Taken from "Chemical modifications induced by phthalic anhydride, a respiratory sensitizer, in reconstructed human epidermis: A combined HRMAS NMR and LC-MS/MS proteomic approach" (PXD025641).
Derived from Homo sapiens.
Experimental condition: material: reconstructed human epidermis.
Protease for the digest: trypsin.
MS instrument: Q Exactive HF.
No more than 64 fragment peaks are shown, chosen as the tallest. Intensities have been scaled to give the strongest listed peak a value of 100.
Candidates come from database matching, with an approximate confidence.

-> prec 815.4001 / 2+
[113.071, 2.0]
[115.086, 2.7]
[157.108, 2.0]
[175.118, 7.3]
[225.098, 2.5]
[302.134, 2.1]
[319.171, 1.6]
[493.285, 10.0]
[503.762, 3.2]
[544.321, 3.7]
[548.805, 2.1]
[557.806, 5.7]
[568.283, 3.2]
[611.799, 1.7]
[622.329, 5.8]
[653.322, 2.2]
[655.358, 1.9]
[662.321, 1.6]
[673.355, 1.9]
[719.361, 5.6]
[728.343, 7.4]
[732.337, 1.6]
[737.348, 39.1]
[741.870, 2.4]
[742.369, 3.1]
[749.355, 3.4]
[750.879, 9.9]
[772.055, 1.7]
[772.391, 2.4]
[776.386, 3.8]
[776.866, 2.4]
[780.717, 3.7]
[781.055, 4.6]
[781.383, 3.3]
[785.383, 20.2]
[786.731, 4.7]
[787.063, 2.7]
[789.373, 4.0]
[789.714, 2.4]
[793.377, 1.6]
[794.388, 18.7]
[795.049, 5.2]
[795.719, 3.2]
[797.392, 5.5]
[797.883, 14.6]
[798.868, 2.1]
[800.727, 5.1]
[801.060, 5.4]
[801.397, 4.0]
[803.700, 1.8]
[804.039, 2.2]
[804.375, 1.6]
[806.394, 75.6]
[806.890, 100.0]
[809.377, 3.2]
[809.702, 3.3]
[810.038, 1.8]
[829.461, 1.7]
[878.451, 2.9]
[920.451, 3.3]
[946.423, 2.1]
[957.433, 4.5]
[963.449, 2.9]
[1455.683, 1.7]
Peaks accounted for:
m/z 157.11: y1-18
m/z 175.12: y1
m/z 493.29: y7(2+)
m/z 544.32: y4
m/z 548.81: y8-18(2+)
m/z 557.81: y8(2+)
m/z 622.33: y9(2+)
m/z 655.36: y5-18
m/z 673.36: y5
m/z 728.34: b11(2+)
m/z 741.87: y11-18(2+)
m/z 742.37: y11-17(2+)
m/z 750.88: y11(2+)
m/z 806.39: precursor-18(2+)
m/z 806.89: precursor-17(2+)
m/z 829.46: y6
m/z 957.43: b7
m/z 1455.68: b11
Likeliest peptide: EQEEERREQQLR
Certainty: almost certain, 99%
Mods: none
Elemental formula: C64H108N24O26
Mass error: -0.6 ppm
Backbone bonds with an ion: 8 of 11
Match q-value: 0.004
Protein: Trichohyalin (TCHH, Q07283)
Species: Homo sapiens